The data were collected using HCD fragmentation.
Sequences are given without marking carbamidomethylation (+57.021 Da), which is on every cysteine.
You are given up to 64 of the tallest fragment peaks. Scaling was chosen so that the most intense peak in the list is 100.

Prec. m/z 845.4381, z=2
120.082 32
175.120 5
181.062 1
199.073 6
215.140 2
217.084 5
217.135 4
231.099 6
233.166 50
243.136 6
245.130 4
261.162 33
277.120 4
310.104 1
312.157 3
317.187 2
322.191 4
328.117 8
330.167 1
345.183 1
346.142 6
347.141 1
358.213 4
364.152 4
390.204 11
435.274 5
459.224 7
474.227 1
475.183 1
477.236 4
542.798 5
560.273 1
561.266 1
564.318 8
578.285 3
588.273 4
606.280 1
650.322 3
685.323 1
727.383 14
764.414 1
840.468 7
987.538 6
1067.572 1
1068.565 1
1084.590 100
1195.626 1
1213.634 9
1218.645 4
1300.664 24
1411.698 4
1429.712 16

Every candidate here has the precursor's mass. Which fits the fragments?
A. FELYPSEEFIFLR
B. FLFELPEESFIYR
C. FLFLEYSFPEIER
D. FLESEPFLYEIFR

Choose D, FLESEPFLYEIFR.

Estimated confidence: confident
Ions assigned:
| m/z | ion |
|---|---|
| 120.082 | immonium F |
| 175.120 | y1 |
| 199.073 | int ES-H2O |
| 215.140 | int LE-CO |
| 217.084 | int ES |
| 217.135 | int PF-CO |
| 233.166 | a2 |
| 243.136 | int LE |
| 245.130 | int PF |
| 261.162 | b2 |
| 312.157 | int LES-H2O |
| 322.191 | y2 |
| 330.167 | int LES |
| 358.213 | int PFL |
| 390.204 | b3 |
| 435.274 | y3 |
| 459.224 | b4-H2O |
| 477.236 | b4 |
| 542.798 | y8 2+ |
| 564.318 | y4 |
| 578.285 | a5 |
| 588.273 | b5-H2O |
| 606.280 | b5 |
| 650.322 | int PFLYE |
| 685.323 | b6-H2O |
| 727.383 | y5 |
| 840.468 | y6 |
| 987.538 | y7 |
| 1067.572 | y8-NH3 |
| 1084.590 | y8 |
| 1195.626 | y9-H2O |
| 1213.634 | y9 |
| 1300.664 | y10 |
| 1411.698 | y11-H2O |
| 1429.712 | y11 |